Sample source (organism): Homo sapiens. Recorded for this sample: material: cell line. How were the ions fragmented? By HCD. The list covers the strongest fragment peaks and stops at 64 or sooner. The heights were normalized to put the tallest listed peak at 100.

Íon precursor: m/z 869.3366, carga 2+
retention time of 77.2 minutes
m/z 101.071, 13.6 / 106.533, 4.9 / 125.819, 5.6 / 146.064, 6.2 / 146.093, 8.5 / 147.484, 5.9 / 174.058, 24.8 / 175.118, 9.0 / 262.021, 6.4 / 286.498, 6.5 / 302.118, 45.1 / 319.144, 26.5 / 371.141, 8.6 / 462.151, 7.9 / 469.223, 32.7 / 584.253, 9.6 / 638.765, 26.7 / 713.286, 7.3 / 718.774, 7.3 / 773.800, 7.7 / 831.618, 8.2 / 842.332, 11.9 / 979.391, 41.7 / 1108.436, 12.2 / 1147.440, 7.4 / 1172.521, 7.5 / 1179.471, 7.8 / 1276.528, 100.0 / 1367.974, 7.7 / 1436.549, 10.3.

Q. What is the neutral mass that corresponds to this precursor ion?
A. The calculation (m/z − 1.00728) × 2 returns 1736.659 Da.

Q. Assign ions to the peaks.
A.
- y1 +R, 175.118
- y3 +MY, 469.223
- y4 +D, 584.253
- y5 +E, 713.286
- y6 +E, 842.332
- y7 +H, 979.391
- y8 +E, 1108.436
- y9 +A, 1179.471
- y10 +P, 1276.528
- y10 2+, 638.765
- y11 +C(cam), 1436.549
- y11 2+, 718.774
- b1 +(ac)-M, 174.058
- b2 +Q, 302.118
- b3 +C(cam), 462.151
- y12-H2O 2+, 773.800
- a1, 146.064
- imm Q, 101.071

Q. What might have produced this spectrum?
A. (ac)-MQC(cam)PAEHEEDMYR, firm, 99%